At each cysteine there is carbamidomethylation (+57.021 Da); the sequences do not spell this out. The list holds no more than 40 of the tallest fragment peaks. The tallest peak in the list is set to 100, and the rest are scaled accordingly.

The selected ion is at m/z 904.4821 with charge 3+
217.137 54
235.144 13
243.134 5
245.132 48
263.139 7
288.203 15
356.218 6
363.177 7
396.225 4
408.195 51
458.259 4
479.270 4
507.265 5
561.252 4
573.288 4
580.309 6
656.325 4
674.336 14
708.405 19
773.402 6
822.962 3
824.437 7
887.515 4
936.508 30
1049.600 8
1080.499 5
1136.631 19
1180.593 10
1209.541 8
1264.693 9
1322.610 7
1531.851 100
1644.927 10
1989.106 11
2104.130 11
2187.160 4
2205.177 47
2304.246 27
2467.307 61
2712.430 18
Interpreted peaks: y2 288.20, y4 580.31, y5 708.41, y7 936.51, y8 1049.60, y9 1136.63, y10 1264.69, y13 1531.85, y14 1644.93, y17 1989.11, y18 2104.13, y19 2205.18, y20 2304.25, y21 2467.31, b2 245.13, b3 408.20, b4 507.27, b10 1180.59, y19-H2O 2187.16, a2 217.14, a4 479.27, int. YV-CO 235.14, int. EI 243.13, int. YV 263.14, int. PGLQ 396.23, int. SEKL 458.26
Top candidate: MLYVTDSEKLPGLQSILDKYEIR (confidence 0.99)
Formula: C122H199N29O38S | Calculated monoisotopic mass: 2710.4252 Da | Precursor mass error: -0.3 ppm | Intensity explained: 86% | Bond coverage: 14 of 22 | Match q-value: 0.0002 | Protein's organism: Nitrososphaera viennensis | Measured neutral mass: 2710.424 Da

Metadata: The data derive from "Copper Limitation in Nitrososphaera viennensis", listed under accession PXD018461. Species sampled: Nitrososphaera viennensis EN76. The sample: strain: EN76; material: cells; treatment: copper limitation (TETA chelator); time: 13 days; extract: TRIzol protein extract. The proteins underwent trypsin digestion. Measurements were performed with Q Exactive Plus as the instrument. Multiply charged fragments may be listed at their singly charged m/z, since the data were charge-deconvoluted.